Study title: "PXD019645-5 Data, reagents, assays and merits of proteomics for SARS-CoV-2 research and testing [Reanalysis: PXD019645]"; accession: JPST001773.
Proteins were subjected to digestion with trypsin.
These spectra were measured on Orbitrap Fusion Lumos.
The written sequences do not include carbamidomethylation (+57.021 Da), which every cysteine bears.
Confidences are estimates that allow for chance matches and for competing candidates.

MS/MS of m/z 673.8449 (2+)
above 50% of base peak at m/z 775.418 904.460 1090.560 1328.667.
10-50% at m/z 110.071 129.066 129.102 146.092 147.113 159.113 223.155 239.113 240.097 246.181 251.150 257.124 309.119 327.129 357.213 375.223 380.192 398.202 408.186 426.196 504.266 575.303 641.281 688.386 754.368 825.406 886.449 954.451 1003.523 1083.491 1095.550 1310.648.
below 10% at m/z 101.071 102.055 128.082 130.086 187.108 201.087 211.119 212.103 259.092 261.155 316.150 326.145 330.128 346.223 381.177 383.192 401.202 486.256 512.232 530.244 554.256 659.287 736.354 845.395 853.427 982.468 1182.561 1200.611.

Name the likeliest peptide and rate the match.
QQSVESLAEEVK
P(correct): 99%

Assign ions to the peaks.
147.113 y1; 246.181 y2; 375.223 y3; 504.266 y4; 575.303 y5; 688.386 y6; 775.418 y7; 904.460 y8; 1003.523 y9; 1090.560 y10; 257.124 b2; 129.102 y1-H2O; 130.086 y1-NH3; 357.213 y3-H2O; 486.256 y4-H2O; 886.449 y8-H2O; 1200.611 y11-H2O; 239.113 b2-H2O; 240.097 b2-NH3; 326.145 b3-H2O; 327.129 b3-NH3; 426.196 b4-NH3; 554.256 b5-H2O; 641.281 b6-H2O; 754.368 b7-H2O; 825.406 b8-H2O; 954.451 b9-H2O; 1083.491 b10-H2O; 1182.561 b11-H2O; 101.071 a1; 159.113 SV-CO internal; 187.108 SV internal; 201.087 AE internal; 259.092 EE internal; 316.150 SVE internal; 330.128 AEE internal; 401.202 ESLA internal; 102.055 imm(E)

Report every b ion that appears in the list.
b2.